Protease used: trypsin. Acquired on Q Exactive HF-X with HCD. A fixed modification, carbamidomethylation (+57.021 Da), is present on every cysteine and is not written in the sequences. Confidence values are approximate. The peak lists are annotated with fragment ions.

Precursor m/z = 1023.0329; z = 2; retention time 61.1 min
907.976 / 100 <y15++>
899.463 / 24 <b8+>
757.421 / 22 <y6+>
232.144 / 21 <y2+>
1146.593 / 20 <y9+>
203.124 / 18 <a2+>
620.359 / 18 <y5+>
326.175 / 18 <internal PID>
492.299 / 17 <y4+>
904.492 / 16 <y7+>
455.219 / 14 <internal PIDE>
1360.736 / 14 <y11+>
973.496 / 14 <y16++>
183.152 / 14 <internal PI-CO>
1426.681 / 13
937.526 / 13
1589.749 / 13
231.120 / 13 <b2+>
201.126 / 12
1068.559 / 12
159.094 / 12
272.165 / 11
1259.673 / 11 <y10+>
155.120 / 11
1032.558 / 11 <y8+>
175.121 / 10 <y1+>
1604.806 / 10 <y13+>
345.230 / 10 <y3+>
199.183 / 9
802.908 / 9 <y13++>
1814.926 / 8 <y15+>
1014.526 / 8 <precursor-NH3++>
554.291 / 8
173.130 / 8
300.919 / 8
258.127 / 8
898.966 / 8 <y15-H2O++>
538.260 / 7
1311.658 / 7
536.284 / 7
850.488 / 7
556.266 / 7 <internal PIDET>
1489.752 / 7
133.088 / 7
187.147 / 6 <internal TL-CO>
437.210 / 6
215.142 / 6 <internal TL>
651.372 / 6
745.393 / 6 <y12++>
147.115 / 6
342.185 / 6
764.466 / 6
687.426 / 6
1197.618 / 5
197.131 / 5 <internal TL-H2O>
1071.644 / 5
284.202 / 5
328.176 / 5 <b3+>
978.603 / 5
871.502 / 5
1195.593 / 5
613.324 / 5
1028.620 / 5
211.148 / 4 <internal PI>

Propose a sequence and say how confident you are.
VMPIDETLNQFHQFLGR
Estimated confidence: secure, 99%
Probably co-isolated: TVAWYDNEMSYTAQLVR, 2+, precursor 1024.00. Ions: b2+ 201.13, b3+ 272.17, y6+ 687.43, y7+ 850.49, y8+ 937.53, y9+ 1068.56, y10+ 1197.62, y11+ 1311.66, y12+ 1426.68, y13+ 1589.75